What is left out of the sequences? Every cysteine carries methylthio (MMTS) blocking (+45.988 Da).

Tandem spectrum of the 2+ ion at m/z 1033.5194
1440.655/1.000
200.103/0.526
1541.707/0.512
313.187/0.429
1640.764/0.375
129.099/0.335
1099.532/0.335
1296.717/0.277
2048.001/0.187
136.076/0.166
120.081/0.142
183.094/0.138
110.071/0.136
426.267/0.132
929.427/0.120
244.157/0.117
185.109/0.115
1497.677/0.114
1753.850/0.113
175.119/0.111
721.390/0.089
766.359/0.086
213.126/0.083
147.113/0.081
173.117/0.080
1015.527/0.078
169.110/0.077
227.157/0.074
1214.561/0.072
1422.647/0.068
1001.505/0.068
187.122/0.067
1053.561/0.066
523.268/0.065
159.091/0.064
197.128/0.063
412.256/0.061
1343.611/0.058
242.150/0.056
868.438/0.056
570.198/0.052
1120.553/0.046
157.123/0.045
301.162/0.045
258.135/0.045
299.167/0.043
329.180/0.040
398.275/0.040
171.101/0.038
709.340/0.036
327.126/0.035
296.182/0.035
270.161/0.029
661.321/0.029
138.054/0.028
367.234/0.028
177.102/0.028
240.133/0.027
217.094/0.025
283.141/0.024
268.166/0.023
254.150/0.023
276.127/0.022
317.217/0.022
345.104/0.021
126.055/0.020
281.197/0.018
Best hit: AQIIVTPEDGIYGWSFNR [very high, 99%]
Modifications: none | Calculated mass: 2065.0269 Da | Precursor mass error: -1.3 ppm | Matched intensity: 60% | Bonds covered: 13 of 17 | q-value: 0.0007 | Source protein: Pantetheinase (EOD39_10749, A0A662YUQ4) | Precursor neutral mass: 2065.024 Da | Cleavage: one end was not made by the enzyme | Order not fixed by the main ion series: A1-Q2, G10-I11, S15-N17
Peak assignments:
1440.655: y12+
200.103: b2+
1541.707: y13+
313.187: b3+
1640.764: y14+
1099.532: y9+
136.076: Imm-Y
120.081: Imm-F
426.267: b4+
929.427: y7+
1753.850: y15+
175.119: y1+
766.359: y6+
1214.561: y10+
1422.647: y12-H2O+
523.268: y4+
159.091: Imm-W
1343.611: y11+
242.150: int(QI)
868.438: y15-H2O++
398.275: a4+
709.340: y5+

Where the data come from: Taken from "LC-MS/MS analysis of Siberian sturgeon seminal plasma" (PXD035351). The biological source of the sample is Acipenser baerii. Sample details: material: seminal plasma; treatment: LH-RH injection. The peptides come from proteins digested with trypsin. The instrument in this experiment was Orbitrap Exploris 480.